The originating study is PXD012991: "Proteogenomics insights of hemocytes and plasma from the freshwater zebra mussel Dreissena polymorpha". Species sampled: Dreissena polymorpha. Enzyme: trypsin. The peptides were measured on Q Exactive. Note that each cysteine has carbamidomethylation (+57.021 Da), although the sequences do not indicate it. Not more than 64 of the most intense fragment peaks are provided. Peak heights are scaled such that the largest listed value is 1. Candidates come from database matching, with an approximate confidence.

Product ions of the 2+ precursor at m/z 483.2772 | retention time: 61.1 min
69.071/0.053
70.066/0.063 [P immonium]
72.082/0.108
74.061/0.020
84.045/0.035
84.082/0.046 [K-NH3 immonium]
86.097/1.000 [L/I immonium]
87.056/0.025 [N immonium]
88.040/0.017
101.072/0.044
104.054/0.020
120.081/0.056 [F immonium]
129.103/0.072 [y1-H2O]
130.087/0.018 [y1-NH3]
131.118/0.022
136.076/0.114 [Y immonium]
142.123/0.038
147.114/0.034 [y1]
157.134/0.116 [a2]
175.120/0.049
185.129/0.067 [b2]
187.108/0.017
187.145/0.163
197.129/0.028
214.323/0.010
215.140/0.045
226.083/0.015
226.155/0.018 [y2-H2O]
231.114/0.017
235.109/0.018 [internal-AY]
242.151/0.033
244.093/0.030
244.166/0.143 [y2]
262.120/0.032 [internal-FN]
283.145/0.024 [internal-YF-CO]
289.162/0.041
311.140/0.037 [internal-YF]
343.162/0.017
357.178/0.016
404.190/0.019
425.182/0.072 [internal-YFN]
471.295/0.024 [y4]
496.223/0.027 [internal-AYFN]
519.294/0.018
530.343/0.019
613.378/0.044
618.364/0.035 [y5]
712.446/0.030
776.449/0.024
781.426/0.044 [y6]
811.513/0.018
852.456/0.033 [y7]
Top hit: IAYFNLPK
Confidence: 0.99
Calculated monoisotopic mass: 964.5382 Da
Intensity explained: 68%
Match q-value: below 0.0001
From protein: Upf1 domain-containing protein (DPMN_112561, A0A9D4KFW3)
Position in protein: 323-330
Organism: Dreissena polymorpha
Observed mass: 964.540 Da
Order not fixed by the main ion series: N5-L6